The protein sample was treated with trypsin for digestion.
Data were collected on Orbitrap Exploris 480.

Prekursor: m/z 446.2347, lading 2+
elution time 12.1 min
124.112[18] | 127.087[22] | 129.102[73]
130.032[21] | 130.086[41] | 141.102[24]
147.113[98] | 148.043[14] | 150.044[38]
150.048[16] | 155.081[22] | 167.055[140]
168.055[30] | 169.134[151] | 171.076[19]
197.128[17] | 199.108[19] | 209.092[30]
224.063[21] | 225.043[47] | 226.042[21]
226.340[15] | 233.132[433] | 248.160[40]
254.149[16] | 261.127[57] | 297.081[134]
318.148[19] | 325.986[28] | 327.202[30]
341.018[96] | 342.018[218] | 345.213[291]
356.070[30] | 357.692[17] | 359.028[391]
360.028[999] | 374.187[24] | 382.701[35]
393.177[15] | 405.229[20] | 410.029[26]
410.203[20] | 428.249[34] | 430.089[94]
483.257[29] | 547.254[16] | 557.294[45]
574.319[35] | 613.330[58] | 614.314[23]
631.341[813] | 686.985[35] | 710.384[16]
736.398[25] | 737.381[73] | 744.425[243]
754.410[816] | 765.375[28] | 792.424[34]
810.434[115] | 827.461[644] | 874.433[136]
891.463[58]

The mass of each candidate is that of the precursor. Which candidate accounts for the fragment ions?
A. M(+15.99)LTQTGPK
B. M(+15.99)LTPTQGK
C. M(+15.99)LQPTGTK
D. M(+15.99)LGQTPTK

D (M(+15.99)LGQTPTK).

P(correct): 99%
Ion assignments: y1-H2O 129.102; y1-NH3 130.086; y1 147.113; b2-CH4SO 197.128; a2 233.132; y2 248.160; b3-CH4SO 254.149; b2 261.127; b3 318.148; y3-H2O 327.202; y3 345.213; y4-H2O 428.249; b5-CH4SO 483.257; b5 547.254; y5-NH3 557.294; y5 574.319; y6-H2O 613.330; y6-NH3 614.314; y6 631.341; y7 744.425; precursor 891.463